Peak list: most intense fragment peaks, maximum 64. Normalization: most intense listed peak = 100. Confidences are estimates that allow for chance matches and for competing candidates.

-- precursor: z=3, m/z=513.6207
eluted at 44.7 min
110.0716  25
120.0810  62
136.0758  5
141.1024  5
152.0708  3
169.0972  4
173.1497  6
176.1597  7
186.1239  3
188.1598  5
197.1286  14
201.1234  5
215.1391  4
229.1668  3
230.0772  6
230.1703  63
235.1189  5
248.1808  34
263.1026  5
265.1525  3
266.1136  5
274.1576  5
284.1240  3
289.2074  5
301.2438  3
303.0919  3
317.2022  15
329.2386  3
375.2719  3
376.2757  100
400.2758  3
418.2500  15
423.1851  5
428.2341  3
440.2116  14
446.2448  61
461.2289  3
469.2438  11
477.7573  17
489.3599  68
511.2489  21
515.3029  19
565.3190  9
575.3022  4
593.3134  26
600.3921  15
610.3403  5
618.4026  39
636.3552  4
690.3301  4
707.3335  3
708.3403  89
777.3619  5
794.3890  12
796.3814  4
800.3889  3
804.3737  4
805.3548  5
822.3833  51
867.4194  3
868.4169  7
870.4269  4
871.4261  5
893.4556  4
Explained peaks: 376.2757 is y1 | 708.3403 is b4 | 489.3599 is y2 | 230.1703 is cleaved tag | 120.0810 is imm. F | 446.2448 is b2 | 822.3833 is b5 | 618.4026 is y3 | 593.3134 is b3 | 600.3921 is y3-H2O | 418.2500 is a2 | 317.2022 is b1 | 794.3890 is a5 | 565.3190 is a3 | 230.0772 is DN internal | 263.1026 is FD internal | 289.2074 is a1 | 805.3548 is b5-NH3 | 575.3022 is b3-H2O | 804.3737 is b5-H2O | 690.3301 is b4-H2O | 428.2341 is b2-H2O
ID: (+229.16)-SEFDNVELK(+229.16)
Posterior probability: 0.99
Modified residues: a TMT 6/10/11-plex tag on the N-terminus and a TMT 6/10/11-plex tag on K9; Precursor mass error: +0.6 ppm; Backbone bonds with an ion: 8 of 8; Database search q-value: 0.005; Protein's organism: Plasmodium falciparum; Residues the ladder does not order: none

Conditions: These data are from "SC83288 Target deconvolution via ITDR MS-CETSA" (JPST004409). The specimen is from Plasmodium falciparum. Experimental condition: run type: fraction series; material: live cells; treatment: SC83288 dose series and vehicle (DMSO); thermal challenge temperature: 37 °C; TMT channels: 10-point SC83288 concentration range and DMSO; fraction: 8. Digestion was done with trypsin. Instrument: Q Exactive, HCD.